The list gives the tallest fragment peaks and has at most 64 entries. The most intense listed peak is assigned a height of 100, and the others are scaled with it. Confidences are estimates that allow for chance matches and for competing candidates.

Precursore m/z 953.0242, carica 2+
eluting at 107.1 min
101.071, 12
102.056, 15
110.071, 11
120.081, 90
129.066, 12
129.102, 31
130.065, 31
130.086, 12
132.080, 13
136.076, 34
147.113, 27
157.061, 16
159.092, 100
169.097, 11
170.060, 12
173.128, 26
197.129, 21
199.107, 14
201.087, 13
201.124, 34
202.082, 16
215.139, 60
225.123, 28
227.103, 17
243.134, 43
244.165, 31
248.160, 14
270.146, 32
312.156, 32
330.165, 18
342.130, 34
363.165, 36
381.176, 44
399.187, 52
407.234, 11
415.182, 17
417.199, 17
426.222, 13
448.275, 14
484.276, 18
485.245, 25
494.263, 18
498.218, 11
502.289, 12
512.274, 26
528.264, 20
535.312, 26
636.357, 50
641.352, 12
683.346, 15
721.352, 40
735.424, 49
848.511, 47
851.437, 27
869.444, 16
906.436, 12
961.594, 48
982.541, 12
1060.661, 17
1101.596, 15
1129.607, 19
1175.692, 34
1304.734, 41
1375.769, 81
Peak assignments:
| m/z | ion |
|---|---|
| 147.113 | y1 +K |
| 248.160 | y2 +T |
| 448.275 | y4 +SL |
| 535.312 | y5 +S |
| 636.357 | y6 +T |
| 735.424 | y7 +V |
| 848.511 | y8 +I |
| 961.594 | y9 +I |
| 1060.661 | y10 +V |
| 1175.692 | y11 +D |
| 1304.734 | y12 +E |
| 1375.769 | y13 +A |
| 243.134 | b2 +EL |
| 330.165 | b3 +S |
| 417.199 | b4 +S |
| 129.102 | y1-H2O |
| 130.086 | y1-NH3 |
| 225.123 | b2-H2O |
| 312.156 | b3-H2O |
| 399.187 | b4-H2O |
| 512.274 | b5-H2O |
| 102.056 | a1 |
| 215.139 | a2 |
| 173.128 | int LS-CO |
| 201.087 | int AE |
| 201.124 | int LS |
| 415.182 | int AEDV |
Best candidate: ELSSIAEDVIIVTSSLTK
ID confidence: 99%
Backbone bonds with an ion: 15 of 17 | Neutral mass: 1904.034 Da | Residues whose order the peaks leave open: E1-L2, S15-L16

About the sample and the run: Taxonomy: Drosophila melanogaster. Protease: trypsin. The measurements used Q Exactive as the mass spectrometer and HCD for fragmentation.